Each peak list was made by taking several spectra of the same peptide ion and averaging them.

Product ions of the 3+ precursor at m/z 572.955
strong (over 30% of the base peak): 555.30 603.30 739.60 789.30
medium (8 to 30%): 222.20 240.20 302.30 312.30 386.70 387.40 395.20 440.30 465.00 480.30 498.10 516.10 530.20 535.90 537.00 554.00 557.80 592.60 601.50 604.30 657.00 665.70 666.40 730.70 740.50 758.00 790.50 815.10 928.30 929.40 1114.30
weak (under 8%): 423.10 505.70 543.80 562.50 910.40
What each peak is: 312.30 = y2, 440.30 = y3, 603.30 = y4, 302.30 = y4++, 789.30 = y5, 480.30 = y7++, 601.50 = y9++, 665.70 = y10++, 739.60 = y11++, 535.90 = y12+++, 240.20 = b2, 516.10 = b4, 928.30 = b8, 465.00 = b8++, 1114.30 = b9, 557.80 = b9++, 423.10 = y3-NH3, 657.00 = y10-H2O++, 222.20 = b2-H2O, 498.10 = b4-H2O, 910.40 = b8-H2O, 395.20 = y5++ or y9-H2O+++, 604.30 = y4 iso1, 929.40 = b8 iso1
Match: Q(pyro)KFEELGLWYQHR (99%)
PTMs: cyclisation to pyroglutamate on Q1; Chemical formula: C81H113N21O21; Calculated mass: 1715.8420 Da; Bond coverage: 9 of 12; Taxon: Schizosaccharomyces pombe; Order taken from the database: E5-L6, G7-L8, H12-R13

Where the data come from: Sample from Schizosaccharomyces pombe. These are CID spectra. Expect fragment mass errors of up to 0.5 m/z.